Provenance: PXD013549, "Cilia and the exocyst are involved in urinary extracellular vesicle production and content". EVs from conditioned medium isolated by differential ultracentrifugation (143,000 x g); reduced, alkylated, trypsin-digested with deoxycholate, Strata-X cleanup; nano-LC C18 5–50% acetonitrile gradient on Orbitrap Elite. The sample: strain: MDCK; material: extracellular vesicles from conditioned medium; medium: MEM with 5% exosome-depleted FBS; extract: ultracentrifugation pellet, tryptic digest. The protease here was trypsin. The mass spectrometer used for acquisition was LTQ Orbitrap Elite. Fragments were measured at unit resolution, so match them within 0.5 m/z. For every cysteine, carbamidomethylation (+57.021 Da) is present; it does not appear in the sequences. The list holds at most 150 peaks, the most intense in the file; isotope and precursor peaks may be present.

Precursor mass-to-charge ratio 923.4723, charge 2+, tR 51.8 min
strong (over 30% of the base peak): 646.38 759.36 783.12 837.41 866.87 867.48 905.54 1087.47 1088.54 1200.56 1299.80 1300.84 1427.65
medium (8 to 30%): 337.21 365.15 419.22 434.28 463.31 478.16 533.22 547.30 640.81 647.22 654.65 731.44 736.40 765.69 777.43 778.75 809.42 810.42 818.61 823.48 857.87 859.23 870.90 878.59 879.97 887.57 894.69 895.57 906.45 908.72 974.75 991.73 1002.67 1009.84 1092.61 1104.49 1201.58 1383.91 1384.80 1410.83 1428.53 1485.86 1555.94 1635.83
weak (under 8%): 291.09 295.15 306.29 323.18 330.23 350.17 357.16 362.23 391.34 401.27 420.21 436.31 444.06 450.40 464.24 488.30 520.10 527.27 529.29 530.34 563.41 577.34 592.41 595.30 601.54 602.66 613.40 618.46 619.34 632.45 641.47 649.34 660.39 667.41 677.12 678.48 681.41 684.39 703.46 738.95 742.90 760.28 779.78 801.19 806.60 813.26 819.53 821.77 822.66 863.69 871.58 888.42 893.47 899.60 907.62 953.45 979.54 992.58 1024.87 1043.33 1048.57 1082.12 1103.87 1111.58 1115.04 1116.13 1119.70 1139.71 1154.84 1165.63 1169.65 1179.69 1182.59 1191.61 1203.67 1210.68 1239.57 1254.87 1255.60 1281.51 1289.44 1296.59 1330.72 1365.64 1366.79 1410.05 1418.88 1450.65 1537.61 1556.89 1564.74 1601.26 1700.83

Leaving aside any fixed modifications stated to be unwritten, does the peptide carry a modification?
No, none.

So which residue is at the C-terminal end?
Residue: lysine (K).

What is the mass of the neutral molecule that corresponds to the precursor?
Mass (neutral) 1844.930 Da, computed as (m/z − 1.00728) × 2.

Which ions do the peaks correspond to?
291.09 -> y3, 362.23 -> y4, 463.31 -> y5, 649.34 -> y7, 736.40 -> y8, 837.41 -> y9, 1087.47 -> y11, 1200.56 -> y12, 1299.80 -> y13, 1427.65 -> y14, 1564.74 -> y15, 783.12 -> y15^2, 1635.83 -> y16, 818.61 -> y16^2, 866.87 -> y17^2, 419.22 -> b4, 547.30 -> b5, 646.38 -> b6, 759.36 -> b7, 1182.59 -> y12-H2O, 809.42 -> y16-H2O^2, 401.27 -> b4-H2O, 529.29 -> b5-H2O, 530.34 -> b5-NH3, 905.54 -> b8-NH3, 1092.61 -> b10-H2O, 1179.69 -> b11-H2O, 1365.64 -> b13-H2O, 391.34 -> a4, 618.46 -> a6, 731.44 -> a7, 1169.65 -> a11, 647.22 -> b6 iso1, 760.28 -> b7 iso1, 1088.54 -> y11 iso1, 1201.58 -> y12 iso1, 1300.84 -> y13 iso1, 1428.53 -> y14 iso1

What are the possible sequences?
1. IPAHQVLYSTSGETASGK (prob. 0.99)